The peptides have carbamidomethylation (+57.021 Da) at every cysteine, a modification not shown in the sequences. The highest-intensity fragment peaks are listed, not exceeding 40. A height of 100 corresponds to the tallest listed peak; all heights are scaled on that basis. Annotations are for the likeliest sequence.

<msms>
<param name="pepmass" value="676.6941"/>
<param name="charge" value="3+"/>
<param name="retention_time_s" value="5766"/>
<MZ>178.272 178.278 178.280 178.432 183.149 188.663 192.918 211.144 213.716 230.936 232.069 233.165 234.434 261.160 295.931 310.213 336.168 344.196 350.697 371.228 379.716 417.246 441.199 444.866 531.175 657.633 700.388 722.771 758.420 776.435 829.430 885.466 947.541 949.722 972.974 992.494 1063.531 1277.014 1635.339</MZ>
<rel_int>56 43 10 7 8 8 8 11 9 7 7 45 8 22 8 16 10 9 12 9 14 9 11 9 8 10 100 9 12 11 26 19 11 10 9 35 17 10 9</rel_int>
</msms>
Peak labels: y6 (700.388) | y6++ (350.697) | y7 (829.430) | y8 (992.494) | y9 (1063.531) | b2 (261.160) | y3-H2O (371.228) | b8-H2O (947.541) | a2 (233.165) | internal LP-CO (183.149) | internal LP (211.144) | internal PLV (310.213) | internal EPDV (441.199)
ID: FLPLVFFTAYEPDVELK - 90%
Modified residues: none | Formula: C101H146N18O26 | Backbone bonds with an ion: 5 of 16 | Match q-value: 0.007 | From protein: Sister chromatid cohesion protein PDS5 (PDS5, Q04264) | Neutral mass: 2027.060 Da | Order not fixed by the main ion series: F1-L2, P3-T8, P12-K17

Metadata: Source organism: Saccharomyces cerevisiae. Enzyme used for proteolysis: trypsin. Which instrument? Orbitrap Fusion Lumos.